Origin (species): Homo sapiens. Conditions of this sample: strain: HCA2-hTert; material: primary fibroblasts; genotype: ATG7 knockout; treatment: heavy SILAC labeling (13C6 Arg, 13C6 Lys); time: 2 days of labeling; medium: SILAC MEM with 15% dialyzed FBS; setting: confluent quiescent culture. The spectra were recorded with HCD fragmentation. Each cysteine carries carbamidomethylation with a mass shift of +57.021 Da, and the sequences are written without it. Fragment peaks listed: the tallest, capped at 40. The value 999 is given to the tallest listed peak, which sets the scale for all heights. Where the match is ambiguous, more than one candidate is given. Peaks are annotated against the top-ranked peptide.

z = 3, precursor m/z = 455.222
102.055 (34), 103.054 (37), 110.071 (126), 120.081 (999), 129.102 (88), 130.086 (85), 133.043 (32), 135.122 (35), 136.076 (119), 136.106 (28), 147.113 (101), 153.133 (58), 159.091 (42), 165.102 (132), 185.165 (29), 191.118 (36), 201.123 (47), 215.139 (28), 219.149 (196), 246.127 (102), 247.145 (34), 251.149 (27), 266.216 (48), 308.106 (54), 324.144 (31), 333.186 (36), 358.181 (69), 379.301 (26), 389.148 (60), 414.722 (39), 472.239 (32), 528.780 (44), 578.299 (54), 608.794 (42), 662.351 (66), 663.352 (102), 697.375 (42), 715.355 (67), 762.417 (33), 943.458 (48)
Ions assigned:
147.11  y1
578.30  y5
715.36  y6
358.18  y6^2+
414.72  y7^2+
943.46  y8
472.24  y8^2+
528.78  y9^2+
608.79  y10^2+
308.11  b2
129.10  y1-H2O
130.09  y1-NH3
251.15  int IH
389.15  int CLD
110.07  imm(H)
120.08  imm(F)
133.04  imm(C(cam))
Candidate: FCLDIHNMSVK
Match probability: 99%
Runners-up: none close
Modifications: only the fixed ones; Formula: C59H94N16O17S2; Monoisotopic mass: 1362.6424 Da; Share of listed intensity explained: 59%; Cleavages seen: 7 of 10; Protein match: 26S proteasome non-ATPase regulatory subunit 3 (PSMD3, O43242); Position in protein: 482-492; Species: Homo sapiens